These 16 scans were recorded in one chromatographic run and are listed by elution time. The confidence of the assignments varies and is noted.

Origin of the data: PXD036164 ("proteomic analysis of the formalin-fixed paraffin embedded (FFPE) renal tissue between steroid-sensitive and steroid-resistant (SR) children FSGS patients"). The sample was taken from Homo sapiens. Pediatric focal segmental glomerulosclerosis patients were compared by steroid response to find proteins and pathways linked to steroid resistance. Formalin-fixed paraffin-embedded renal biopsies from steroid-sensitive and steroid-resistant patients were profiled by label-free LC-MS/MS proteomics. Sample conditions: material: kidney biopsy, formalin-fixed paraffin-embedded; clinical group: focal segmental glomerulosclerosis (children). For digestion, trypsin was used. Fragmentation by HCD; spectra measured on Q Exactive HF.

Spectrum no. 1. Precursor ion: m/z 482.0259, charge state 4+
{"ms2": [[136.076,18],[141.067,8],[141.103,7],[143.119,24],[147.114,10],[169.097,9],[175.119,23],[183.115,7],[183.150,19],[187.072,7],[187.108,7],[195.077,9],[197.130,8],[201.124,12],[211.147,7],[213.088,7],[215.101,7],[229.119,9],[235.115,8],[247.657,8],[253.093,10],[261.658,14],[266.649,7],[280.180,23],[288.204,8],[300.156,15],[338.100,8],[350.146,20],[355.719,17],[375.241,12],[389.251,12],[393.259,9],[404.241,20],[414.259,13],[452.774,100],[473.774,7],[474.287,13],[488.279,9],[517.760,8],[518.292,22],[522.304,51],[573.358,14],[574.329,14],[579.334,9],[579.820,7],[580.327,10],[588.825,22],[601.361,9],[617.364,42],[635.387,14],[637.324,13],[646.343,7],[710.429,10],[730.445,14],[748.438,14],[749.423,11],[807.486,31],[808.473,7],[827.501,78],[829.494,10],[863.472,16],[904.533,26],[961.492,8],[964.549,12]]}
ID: K(me)HLEINPDHPIVETLR (highly likely)
Backbone bonds with an ion: 13 of 15; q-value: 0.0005; Protein: Heat shock protein HSP 90-beta (HSP90AB1, P08238)
Assignments: y1 = 175.119; y2 = 288.204; y3 = 389.251; y4 = 518.292; y5 = 617.364; y6 = 730.445; y7 = 827.501; y7^2+ = 414.259; y8 = 964.549; y10^2+ = 588.825; b2 = 280.180; b3 = 393.259; b4 = 522.304; b4^2+ = 261.658; b5 = 635.387; b6 = 749.423; b8 = 961.492; y8-H2O^2+ = 473.774; y10-H2O^2+ = 579.820; y11-NH3^2+ = 637.324; b11-NH3^2+ = 646.343; VE-CO internal = 201.124; PD internal = 213.088; VE internal = 229.119; DH internal = 253.093; PDH internal = 350.146; y10-H2O^2+ isotope = 580.327

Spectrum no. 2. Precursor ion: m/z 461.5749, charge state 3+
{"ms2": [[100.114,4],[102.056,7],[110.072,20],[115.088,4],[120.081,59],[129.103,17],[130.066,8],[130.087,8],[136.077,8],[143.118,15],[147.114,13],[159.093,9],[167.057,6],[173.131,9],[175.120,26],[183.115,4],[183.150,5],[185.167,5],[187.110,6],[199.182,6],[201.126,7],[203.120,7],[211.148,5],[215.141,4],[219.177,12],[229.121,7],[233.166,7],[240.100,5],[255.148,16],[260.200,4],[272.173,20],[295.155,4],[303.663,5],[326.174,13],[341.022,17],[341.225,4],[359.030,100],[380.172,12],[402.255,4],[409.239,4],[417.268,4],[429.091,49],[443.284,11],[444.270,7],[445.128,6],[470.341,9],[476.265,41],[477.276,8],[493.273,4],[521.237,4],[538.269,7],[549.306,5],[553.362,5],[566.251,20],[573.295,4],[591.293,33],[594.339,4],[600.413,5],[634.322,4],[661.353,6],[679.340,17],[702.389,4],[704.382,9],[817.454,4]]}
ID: (cam)-GQHWLLDGFPR (about even); else GQH(cam)WLLDGFPR (less likely)
The fragments leave the site open.
Assignments under the best match: y1 = 175.120; y2 = 272.173; y4 = 476.265; y5 = 591.293; y6 = 704.382; y7 = 817.454; y7^2+ = 409.239; b3 = 380.172; b4 = 566.251; b5 = 679.340; y2-NH3 = 255.148; y8-H2O^2+ = 493.273; immonium H = 110.072; immonium F = 120.081; immonium W = 159.093

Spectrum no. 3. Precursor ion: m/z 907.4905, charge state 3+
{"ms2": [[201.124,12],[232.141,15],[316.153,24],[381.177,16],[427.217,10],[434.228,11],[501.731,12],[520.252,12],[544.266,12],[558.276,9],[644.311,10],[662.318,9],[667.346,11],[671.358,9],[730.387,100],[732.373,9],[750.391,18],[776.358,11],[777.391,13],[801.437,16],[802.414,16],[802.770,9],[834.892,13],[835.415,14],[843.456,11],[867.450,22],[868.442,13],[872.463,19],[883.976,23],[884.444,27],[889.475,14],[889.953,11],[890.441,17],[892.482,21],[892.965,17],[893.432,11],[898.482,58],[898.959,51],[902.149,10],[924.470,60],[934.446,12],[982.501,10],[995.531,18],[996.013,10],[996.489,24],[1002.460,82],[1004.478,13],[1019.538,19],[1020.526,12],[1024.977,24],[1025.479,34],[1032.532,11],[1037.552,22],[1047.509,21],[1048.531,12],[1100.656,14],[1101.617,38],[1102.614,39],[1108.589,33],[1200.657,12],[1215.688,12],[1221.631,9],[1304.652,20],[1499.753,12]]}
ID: SLDLDISK(me)TNVNGGAIALGHPLGGSGSR (less likely); else SLDLD(me)ISKTNVNGGAIALGHPLGGSGSR (less likely)
The fragments leave the site open.
Assignments under the best match: y6 = 520.252; y8 = 730.387; y9 = 867.450; y9^2+ = 434.228; y10 = 924.470; y11 = 1037.552; y12 = 1108.589; b2 = 201.124; b3 = 316.153; b5 = 544.266; b11 = 1200.657; b15^2+ = 750.391; y11-H2O = 1019.538; y11-NH3 = 1020.526; y18-H2O^2+ = 801.437; b26-NH3^2+ = 1221.631

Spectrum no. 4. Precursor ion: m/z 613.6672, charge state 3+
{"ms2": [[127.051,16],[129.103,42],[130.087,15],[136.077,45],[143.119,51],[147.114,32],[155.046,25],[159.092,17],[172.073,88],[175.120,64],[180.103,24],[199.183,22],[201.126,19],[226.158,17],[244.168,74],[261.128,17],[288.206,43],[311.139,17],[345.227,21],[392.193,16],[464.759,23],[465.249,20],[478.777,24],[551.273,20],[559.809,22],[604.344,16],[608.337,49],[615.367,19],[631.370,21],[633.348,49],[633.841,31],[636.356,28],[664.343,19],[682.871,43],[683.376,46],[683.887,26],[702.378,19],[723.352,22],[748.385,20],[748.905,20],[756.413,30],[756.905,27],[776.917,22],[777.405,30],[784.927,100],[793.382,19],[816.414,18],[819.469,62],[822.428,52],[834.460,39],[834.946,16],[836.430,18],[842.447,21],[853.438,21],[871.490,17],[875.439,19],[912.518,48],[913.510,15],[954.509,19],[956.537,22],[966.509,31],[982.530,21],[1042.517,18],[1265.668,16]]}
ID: GNVGFVFTK(me)EDLTEIR (more likely than not)
Assignments: y1 = 175.120; y2 = 288.206; y5 = 631.370; y7 = 875.439; y9^2+ = 559.809; y10 = 1265.668; y10^2+ = 633.348; y11^2+ = 682.871; y12^2+ = 756.413; y13^2+ = 784.927; y14^2+ = 834.460; b2 = 172.073; b8 = 822.428; b2-NH3 = 155.046; b4-NH3 = 311.139; y11^2+ isotope = 683.376

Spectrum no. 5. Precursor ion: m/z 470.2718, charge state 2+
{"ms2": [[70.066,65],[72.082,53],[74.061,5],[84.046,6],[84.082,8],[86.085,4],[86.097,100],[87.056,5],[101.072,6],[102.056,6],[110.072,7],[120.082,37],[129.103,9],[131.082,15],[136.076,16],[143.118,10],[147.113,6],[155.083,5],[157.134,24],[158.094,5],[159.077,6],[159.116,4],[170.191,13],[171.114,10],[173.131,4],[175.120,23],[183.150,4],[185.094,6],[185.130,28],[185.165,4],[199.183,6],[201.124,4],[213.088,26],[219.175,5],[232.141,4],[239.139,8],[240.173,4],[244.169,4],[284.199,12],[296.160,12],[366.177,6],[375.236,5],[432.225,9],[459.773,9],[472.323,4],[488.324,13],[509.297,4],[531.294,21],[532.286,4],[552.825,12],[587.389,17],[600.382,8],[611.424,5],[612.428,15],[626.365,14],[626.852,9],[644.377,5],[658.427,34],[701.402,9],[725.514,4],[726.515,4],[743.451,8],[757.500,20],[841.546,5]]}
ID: (fo)-LPGIVAEGR (highly likely)
Backbone bonds with an ion: 6 of 8; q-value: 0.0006
Assignments: y1 = 175.120; y2 = 232.141; y4 = 432.225; y5 = 531.294; y6 = 644.377; y7 = 701.402; b2 = 239.139; b3 = 296.160; y1-NH3 = 158.094; y6-H2O = 626.365; IVA internal = 284.199; immonium P = 70.066; immonium V = 72.082; immonium E-H2O = 84.046; immonium L/I = 86.097; immonium E = 102.056

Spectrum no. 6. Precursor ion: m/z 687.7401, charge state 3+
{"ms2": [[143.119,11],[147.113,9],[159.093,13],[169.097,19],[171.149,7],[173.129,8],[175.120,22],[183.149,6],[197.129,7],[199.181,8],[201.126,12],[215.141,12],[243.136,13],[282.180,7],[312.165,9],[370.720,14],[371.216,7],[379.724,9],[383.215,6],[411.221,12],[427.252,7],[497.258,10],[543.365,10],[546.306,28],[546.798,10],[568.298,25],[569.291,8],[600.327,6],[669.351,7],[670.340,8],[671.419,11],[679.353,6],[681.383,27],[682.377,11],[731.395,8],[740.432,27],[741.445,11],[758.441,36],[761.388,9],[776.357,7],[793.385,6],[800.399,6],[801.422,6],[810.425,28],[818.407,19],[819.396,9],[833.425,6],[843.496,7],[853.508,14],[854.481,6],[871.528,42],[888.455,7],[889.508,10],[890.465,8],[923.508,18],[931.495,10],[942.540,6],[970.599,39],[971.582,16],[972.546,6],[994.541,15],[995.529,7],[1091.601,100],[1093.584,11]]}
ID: K(me)ISSIQSIVPALEIANAHR (highly likely)
Backbone bonds with an ion: 12 of 18; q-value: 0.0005; Protein: 60 kDa heat shock protein, mitochondrial (HSPD1, P10809)
Assignments: y1 = 175.120; y3 = 383.215; y4 = 497.258; y5 = 568.298; y6 = 681.383; y7 = 810.425; y8 = 923.508; y9 = 994.541; y10 = 1091.601; y10^2+ = 546.306; b6 = 671.419; b7 = 758.441; b7^2+ = 379.724; b8 = 871.528; b9 = 970.599; b7-H2O = 740.432; b7-H2O^2+ = 370.720; b7-NH3^2+ = 371.216; b8-H2O = 853.508; PA internal = 169.097; IS-CO internal = 173.129; VP internal = 197.129; IS internal = 201.126; LE-CO internal = 215.141; LE internal = 243.136; PAL internal = 282.180

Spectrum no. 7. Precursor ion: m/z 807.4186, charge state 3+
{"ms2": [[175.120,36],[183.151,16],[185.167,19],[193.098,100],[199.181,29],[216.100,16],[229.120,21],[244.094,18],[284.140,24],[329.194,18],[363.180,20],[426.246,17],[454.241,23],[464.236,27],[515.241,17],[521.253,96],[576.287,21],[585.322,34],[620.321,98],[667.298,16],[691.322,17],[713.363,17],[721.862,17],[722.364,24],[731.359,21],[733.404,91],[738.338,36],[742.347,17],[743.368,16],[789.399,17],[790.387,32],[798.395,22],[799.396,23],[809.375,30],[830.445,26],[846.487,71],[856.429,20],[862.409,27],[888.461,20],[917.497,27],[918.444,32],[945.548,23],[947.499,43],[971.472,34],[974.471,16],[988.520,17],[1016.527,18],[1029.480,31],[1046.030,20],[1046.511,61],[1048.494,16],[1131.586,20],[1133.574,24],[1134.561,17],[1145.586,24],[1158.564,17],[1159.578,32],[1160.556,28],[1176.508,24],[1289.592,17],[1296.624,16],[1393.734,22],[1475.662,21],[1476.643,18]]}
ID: AMQDAEVSK(me)SDIGEVILVGGMTR (less likely); else AMQDAE(me)VSKSDIGEVILVGGMTR (less likely); else AMQDAEVSKSD(me)IGEVILVGGMTR (less likely); else AMQD(me)AEVSKSDIGEVILVGGMTR (less likely)
The fragments leave the site open.
Assignments under the best match: y1 = 175.120; y4 = 464.236; y5 = 521.253; y6 = 620.321; y7 = 733.404; y8 = 846.487; y9 = 945.548; b9 = 974.471; b11 = 1176.508; b12 = 1289.592; b14 = 1475.662; b14^2+ = 738.338

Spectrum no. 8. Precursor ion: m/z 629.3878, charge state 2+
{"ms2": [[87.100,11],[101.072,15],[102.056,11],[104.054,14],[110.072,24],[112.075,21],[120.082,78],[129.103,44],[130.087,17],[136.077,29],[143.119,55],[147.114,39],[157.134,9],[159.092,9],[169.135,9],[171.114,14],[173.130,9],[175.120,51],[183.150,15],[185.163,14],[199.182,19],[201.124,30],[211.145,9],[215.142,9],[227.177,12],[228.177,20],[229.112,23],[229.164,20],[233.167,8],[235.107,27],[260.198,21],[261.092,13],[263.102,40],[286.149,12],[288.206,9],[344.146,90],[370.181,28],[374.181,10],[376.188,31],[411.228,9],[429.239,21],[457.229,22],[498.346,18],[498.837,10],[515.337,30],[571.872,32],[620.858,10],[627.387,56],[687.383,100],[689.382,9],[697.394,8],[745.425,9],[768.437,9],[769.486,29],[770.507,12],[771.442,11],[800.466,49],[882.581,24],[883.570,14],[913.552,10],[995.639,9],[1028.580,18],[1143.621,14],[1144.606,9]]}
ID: DFLLK(me)PELLR (highly likely)
Backbone bonds with an ion: 8 of 9; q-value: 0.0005
Assignments: y1 = 175.120; y2 = 288.206; y5 = 627.387; y6 = 769.486; y7 = 882.581; y9^2+ = 571.872; b2 = 263.102; b3 = 376.188; b7^2+ = 429.239; a2 = 235.107; prec-NH3^2+ = 620.858; immonium E = 102.056; immonium F = 120.082

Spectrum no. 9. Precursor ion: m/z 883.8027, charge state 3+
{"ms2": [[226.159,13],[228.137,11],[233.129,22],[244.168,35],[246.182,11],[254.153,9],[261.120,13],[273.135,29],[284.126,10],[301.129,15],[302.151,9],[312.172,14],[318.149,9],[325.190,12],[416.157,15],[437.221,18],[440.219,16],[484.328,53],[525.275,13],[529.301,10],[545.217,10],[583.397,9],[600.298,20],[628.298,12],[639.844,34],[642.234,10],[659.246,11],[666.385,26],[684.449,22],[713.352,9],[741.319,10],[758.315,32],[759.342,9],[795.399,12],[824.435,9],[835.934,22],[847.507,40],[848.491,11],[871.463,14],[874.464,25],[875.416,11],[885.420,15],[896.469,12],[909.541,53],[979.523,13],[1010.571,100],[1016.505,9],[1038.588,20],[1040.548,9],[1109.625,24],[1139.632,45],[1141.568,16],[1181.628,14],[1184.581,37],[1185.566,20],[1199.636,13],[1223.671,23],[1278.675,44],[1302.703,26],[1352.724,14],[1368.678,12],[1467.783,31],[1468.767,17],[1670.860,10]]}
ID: K(fo)PADLQNLAPGTHPPFITFNSEVK (about even)
Assignments: y2 = 246.182; y7 = 824.435; y10 = 1181.628; y11 = 1278.675; y11^2+ = 639.844; y15 = 1670.860; y15^2+ = 835.934; y16^2+ = 871.463; b2 = 254.153; b3 = 325.190; b4 = 440.219; b7 = 795.399; b9 = 979.523; b14 = 1468.767; y19-NH3^2+ = 1040.548; a2 = 226.159

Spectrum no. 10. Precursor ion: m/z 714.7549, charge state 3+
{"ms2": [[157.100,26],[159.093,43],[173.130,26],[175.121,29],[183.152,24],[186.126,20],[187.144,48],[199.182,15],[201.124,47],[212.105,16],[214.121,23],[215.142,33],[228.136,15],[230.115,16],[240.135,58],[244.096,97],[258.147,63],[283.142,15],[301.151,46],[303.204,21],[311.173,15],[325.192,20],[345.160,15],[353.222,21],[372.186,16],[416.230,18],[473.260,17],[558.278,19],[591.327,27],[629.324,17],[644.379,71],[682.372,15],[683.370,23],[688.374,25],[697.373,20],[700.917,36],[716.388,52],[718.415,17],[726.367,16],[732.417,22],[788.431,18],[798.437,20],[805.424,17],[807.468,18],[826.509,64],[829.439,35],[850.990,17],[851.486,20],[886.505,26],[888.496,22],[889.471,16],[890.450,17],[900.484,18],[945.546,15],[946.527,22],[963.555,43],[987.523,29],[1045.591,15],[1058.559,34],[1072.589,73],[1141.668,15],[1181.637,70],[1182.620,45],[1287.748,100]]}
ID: GVTIASGGVLPNIHPELLAK(fo)K (more likely than not); else GVTIASGGVLPNIHPELLAKK(fo) (less likely)
The fragments leave the site open.
Protein: Core histone macro-H2A.1 (MACROH2A1, O75367)
Assignments under the best match: y2 = 303.204; y7 = 826.509; y8 = 963.555; y11 = 1287.748; y11^2+ = 644.379; y12^2+ = 700.917; y15^2+ = 807.468; y16^2+ = 850.990; y17^2+ = 886.505; b2 = 157.100; b3 = 258.147; y8-H2O = 945.546; y8-NH3 = 946.527; b3-H2O = 240.135; b4-H2O = 353.222; GGV internal = 214.121; SGGV internal = 301.151; y16^2+ isotope = 851.486

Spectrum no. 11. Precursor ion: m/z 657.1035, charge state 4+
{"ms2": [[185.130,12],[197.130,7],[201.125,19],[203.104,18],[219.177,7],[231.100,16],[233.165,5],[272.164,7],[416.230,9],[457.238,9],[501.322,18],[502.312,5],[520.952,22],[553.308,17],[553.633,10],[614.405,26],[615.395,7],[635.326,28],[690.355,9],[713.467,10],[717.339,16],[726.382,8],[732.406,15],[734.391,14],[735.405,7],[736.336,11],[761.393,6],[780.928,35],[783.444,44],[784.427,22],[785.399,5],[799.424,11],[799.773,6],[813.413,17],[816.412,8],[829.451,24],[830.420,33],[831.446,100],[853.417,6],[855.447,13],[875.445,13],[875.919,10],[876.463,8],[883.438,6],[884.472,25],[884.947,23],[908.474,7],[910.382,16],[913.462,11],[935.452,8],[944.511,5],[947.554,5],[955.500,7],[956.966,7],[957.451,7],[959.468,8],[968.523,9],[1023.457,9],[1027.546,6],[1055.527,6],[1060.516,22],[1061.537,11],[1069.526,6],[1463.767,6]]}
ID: TEISFRPNDPK(me)SYEAYVLNIVR (less likely); else TEISFRPNDPKSYE(me)AYVLNIVR (less likely)
The fragments leave the site open.
Assignments under the best match: y4 = 501.322; y5 = 614.405; y6 = 713.467; y13^2+ = 783.444; y18^3+ = 732.406; b2 = 231.100; b6 = 734.391; b7 = 831.446; b7^2+ = 416.230; b9 = 1060.516; b15^2+ = 875.445; b16^2+ = 956.966; a2 = 203.104; PK(me)SYEA internal = 690.355

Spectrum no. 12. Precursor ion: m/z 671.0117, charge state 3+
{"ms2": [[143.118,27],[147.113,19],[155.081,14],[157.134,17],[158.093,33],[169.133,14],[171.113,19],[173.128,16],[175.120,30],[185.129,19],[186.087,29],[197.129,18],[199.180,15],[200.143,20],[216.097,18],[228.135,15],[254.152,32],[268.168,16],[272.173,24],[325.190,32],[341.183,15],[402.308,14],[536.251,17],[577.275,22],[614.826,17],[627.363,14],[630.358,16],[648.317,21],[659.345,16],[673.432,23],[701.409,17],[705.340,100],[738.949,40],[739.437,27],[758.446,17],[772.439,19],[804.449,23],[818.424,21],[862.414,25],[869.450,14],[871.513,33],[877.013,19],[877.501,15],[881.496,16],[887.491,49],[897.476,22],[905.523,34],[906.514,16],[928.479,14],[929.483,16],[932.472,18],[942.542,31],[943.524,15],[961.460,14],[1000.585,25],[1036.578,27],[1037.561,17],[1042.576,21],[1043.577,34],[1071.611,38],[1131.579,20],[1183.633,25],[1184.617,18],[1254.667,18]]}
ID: NATNVEQAFMTMAAEIK(me)K (less likely)
Assignments: y1 = 147.113; y3 = 402.308; y6 = 673.432; y8 = 905.523; y9 = 1036.578; y10 = 1183.633; y11 = 1254.667; b2 = 186.087; y8-H2O = 887.491; a2 = 158.093

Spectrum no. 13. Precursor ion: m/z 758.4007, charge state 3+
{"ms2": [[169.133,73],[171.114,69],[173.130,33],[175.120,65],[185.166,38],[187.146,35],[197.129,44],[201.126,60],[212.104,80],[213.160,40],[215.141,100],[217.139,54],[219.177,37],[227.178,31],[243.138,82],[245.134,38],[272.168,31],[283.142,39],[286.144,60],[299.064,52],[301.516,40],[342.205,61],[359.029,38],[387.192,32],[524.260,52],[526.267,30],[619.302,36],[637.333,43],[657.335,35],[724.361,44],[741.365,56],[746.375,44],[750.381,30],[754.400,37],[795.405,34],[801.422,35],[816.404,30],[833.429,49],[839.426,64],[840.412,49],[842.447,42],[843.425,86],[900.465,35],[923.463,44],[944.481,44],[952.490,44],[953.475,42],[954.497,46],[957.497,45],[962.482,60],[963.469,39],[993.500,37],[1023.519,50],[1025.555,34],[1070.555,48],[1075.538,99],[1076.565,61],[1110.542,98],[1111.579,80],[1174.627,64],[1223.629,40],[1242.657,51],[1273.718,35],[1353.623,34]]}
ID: no reliable match

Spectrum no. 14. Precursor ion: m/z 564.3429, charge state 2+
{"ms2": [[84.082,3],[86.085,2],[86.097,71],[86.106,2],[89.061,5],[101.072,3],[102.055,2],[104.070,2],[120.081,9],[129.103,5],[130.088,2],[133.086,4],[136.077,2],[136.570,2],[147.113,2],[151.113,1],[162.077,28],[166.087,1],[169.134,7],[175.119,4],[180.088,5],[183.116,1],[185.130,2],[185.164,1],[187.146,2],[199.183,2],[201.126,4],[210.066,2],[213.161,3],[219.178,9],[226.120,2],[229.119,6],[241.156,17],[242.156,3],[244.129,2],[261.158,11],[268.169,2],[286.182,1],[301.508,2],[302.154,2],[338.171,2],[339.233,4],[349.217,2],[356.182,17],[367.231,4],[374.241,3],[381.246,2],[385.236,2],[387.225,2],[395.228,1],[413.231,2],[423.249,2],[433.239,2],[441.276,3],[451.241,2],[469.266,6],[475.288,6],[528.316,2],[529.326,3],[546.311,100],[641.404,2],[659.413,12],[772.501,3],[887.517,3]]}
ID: (fo)-VLDIIATINK (highly likely)
Backbone bonds with an ion: 7 of 9; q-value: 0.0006; Protein: Beta-hexosaminidase subunit beta (HEXB, P07686)
Assignments: y1 = 147.113; y2 = 261.158; y3 = 374.241; y4 = 475.288; y6 = 659.413; y7 = 772.501; y8 = 887.517; b2 = 241.156; b3 = 356.182; b4 = 469.266; y1-H2O = 129.103; y1-NH3 = 130.088; y2-NH3 = 244.129; y5-H2O = 528.316; y6-H2O = 641.404; b3-H2O = 338.171; a2 = 213.161; a4 = 441.276; immonium K-NH3 = 84.082; immonium L/I = 86.097

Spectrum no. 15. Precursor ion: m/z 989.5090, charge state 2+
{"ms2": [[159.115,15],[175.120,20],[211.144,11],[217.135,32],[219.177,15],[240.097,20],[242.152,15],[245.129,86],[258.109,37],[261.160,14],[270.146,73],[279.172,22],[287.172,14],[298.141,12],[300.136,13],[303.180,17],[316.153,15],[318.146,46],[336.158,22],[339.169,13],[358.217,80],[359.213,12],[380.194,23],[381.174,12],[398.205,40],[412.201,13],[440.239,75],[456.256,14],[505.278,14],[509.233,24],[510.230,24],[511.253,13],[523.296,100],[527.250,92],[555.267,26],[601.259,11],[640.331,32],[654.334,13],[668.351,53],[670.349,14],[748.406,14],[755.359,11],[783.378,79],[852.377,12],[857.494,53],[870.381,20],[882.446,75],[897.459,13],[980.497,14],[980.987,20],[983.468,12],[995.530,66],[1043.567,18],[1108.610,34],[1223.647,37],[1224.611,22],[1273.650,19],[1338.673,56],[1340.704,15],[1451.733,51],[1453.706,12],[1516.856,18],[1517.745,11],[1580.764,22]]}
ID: (fo)-LQQELDDLLVDLDHQR (more likely than not)
Assignments: y1 = 175.120; y2 = 303.180; y3 = 440.239; y4 = 555.267; y5 = 668.351; y6 = 783.378; y7 = 882.446; y8 = 995.530; y9 = 1108.610; y10 = 1223.647; y11 = 1338.673; y12 = 1451.733; b2 = 270.146; b3 = 398.205; b4 = 527.250; b5 = 640.331; b6 = 755.359; b7 = 870.381; b8 = 983.468; b3-H2O = 380.194; b3-NH3 = 381.174; b4-H2O = 509.233; b7-H2O = 852.377; a2 = 242.152; prec-H2O^2+ = 980.497; prec-NH3^2+ = 980.987; QE-H2O internal = 240.097; QE internal = 258.109

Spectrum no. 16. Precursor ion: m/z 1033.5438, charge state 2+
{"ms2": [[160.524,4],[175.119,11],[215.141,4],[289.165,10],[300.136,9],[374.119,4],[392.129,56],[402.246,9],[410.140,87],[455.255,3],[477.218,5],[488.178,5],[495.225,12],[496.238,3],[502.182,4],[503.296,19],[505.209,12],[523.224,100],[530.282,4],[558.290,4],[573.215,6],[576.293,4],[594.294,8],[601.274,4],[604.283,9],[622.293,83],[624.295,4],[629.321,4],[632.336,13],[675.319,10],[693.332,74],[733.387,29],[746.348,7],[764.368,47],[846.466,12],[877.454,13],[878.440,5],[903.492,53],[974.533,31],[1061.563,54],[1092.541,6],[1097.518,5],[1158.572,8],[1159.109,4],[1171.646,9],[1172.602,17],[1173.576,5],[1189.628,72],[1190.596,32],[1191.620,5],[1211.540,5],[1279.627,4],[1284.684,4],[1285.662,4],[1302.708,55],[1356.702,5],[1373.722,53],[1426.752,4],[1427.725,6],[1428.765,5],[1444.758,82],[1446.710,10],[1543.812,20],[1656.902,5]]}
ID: (fo)-FSM(ox)LVAAIQSAGLTETLNR (highly likely)
Backbone bonds with an ion: 16 of 18; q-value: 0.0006; Protein: Transforming growth factor-beta-induced protein ig-h3 (TGFBI, Q15582)
Assignments: y1 = 175.119; y2 = 289.165; y3 = 402.246; y4 = 503.296; y5 = 632.336; y6 = 733.387; y7 = 846.466; y8 = 903.492; y9 = 974.533; y10 = 1061.563; y11 = 1189.628; y12 = 1302.708; b3 = 410.140; b4 = 523.224; b5 = 622.293; b6 = 693.332; b7 = 764.368; b8 = 877.454; b10 = 1092.541; y11-NH3 = 1172.602; y12-H2O = 1284.684; y12-NH3 = 1285.662; y13-NH3 = 1356.702; y14-H2O = 1426.752; b3-H2O = 392.129; b4-H2O = 505.209; b5-H2O = 604.283; b6-H2O = 675.319; b7-H2O = 746.348; a4 = 495.225; a5 = 594.294; LT internal = 215.141